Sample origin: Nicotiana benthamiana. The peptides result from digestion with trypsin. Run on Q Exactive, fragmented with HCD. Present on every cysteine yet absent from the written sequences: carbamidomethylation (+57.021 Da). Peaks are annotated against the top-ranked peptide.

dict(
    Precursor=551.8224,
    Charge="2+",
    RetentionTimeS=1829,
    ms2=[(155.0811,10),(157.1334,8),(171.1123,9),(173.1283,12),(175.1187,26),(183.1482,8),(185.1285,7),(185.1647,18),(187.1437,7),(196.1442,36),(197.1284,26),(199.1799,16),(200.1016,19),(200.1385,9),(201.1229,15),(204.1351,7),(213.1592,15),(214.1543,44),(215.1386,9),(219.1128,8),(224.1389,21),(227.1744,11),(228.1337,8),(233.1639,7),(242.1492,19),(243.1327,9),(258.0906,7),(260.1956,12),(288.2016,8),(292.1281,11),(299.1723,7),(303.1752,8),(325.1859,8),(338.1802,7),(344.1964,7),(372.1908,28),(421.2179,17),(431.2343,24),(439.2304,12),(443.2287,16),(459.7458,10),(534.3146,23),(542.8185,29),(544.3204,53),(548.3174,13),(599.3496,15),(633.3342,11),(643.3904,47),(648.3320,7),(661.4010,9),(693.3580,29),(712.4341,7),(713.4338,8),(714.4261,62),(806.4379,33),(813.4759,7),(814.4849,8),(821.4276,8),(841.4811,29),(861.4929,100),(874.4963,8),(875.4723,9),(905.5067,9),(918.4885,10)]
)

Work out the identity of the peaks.
m/z 171.1123: internal-AV
m/z 175.1187: y_1+
m/z 185.1647: internal-VL-CO
m/z 213.1592: internal-VL
m/z 214.1543: a_2+
m/z 219.1128: internal-FA
m/z 224.1389: b_2-H2O+
m/z 242.1492: b_2+
m/z 299.1723: internal-LQG
m/z 303.1752: y_3+
m/z 372.1908: b_3-NH3+
m/z 431.2343: y_4+
m/z 443.2287: b_4-NH3+
m/z 542.8185: precursor-H2O++
m/z 544.3204: y_5+
m/z 643.3904: y_6+
m/z 714.4261: y_7+
m/z 861.4929: y_8+

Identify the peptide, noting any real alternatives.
{"QLFAVLQGAR": "99%"}

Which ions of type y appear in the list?
y1, y3, y4, y5, y6, y7 and y8.

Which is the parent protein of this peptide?
Uncharacterized protein LOC104219443 (LOC104219443, A0A1U7VU12, Nicotiana sylvestris), residues 356 to 365 (other genes whose proteins hold it: 2).

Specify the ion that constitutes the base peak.
m/z 861.4929 is identified as y_8+, representing the last 8 residues (FAVLQGAR), charge 1+.